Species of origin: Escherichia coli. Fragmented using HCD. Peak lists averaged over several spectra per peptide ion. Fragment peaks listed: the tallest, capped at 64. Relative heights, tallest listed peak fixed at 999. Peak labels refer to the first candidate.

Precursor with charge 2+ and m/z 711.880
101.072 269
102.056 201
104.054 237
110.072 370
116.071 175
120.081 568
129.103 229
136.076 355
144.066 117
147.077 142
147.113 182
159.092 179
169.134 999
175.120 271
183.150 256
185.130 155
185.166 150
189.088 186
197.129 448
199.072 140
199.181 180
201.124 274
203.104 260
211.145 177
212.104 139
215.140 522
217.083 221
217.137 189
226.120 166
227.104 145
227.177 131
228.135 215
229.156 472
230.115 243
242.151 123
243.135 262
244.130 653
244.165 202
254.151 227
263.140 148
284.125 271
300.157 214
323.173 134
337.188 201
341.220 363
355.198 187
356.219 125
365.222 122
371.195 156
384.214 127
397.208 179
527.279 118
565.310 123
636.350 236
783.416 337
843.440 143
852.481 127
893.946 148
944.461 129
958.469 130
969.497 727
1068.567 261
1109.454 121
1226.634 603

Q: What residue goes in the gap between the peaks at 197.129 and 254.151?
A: The gap equals 57.022 and corresponds to glycine (G), which has a residue mass of 57.021.

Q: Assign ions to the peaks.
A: 120.081 imm F; 159.092 imm W; 169.134 a2; 175.120 y1; 197.129 b2; 226.120 internal-ATA-H2O; 244.130 internal-ATA; 254.151 b3; 337.188 b4-H2O; 355.198 b4; 565.310 y5; 636.350 y6; 783.416 y7; 969.497 y8; 1068.567 y9; 1226.634 y11

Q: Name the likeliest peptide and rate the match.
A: PVGTVWFAFATAR
Confidence: 0.99

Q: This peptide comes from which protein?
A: Nicotinamide-nucleotide amidohydrolase PncC (pncC, P0A6G3), residues 116 to 128.